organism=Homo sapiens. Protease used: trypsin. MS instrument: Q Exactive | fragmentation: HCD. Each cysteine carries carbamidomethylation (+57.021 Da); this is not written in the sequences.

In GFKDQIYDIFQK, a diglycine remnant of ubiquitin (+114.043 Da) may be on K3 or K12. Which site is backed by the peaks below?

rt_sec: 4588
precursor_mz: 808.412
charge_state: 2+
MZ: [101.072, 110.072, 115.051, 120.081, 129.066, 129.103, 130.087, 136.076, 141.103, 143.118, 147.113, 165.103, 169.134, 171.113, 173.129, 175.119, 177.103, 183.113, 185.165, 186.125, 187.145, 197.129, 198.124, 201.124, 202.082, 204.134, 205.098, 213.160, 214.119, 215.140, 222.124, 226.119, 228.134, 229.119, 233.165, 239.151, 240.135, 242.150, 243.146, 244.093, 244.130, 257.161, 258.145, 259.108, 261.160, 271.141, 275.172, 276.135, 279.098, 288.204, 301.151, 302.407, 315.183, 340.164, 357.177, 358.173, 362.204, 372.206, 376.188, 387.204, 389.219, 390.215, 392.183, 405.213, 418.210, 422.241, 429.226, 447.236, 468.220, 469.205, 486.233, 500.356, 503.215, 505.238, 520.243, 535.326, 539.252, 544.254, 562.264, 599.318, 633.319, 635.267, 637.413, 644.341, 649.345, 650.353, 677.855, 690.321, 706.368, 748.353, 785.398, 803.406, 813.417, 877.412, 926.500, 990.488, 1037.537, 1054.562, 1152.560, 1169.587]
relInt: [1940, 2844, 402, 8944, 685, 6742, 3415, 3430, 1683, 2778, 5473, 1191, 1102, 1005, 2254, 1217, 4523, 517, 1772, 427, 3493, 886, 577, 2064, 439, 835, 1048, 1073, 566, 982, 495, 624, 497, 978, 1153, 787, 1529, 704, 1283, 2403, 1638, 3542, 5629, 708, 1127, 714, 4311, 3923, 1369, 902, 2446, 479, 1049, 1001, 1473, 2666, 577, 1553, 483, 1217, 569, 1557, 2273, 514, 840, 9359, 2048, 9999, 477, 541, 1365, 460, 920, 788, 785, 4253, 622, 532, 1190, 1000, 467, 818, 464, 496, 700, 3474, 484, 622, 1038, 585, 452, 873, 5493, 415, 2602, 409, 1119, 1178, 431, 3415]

There is a fit between y3 at 422.241, b3 at 447.236 and y6 at 813.417 and K3, and none between y3 at 422.241, b3 at 447.236 and y6 at 813.417 and K12. The modification is placed on K3, which gives GFK[GG]DQIYDIFQK.

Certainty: near certain, 99%
Peaks accounted for:
m/z 101.072: imm(Q)
m/z 120.081: imm(F)
m/z 129.103: y1-H2O
m/z 130.087: y1-NH3
m/z 136.076: imm(Y)
m/z 147.113: y1
m/z 177.103: a2
m/z 201.124: int DI-CO
m/z 205.098: b2
m/z 229.119: int DI
m/z 233.165: int IF-CO
m/z 242.150: int QI
m/z 244.093: int DQ
m/z 257.161: y2-H2O
m/z 258.145: y2-NH3
m/z 261.160: int IF
m/z 275.172: y2
m/z 276.135: int FQ
m/z 279.098: int YD
m/z 357.177: int DQI
m/z 358.173: int K[GG]D
m/z 376.188: int DIF
m/z 389.219: int IFQ
m/z 390.215: int FK[GG]
m/z 392.183: int IYD
m/z 405.213: y3-NH3
m/z 422.241: y3
m/z 429.226: b3-H2O
m/z 447.236: b3
m/z 486.233: int K[GG]DQ
m/z 520.243: int DQIY
m/z 535.326: y4
m/z 539.252: int YDIF
m/z 544.254: b4-H2O
m/z 562.264: b4
m/z 599.318: int K[GG]DQI
m/z 650.353: y5
m/z 690.321: b5
m/z 706.368: y10++
m/z 785.398: b6-H2O
m/z 803.406: b6
m/z 813.417: y6
m/z 926.500: y7
m/z 1037.537: y8-NH3
m/z 1054.562: y8
m/z 1152.560: y9-NH3
m/z 1169.587: y9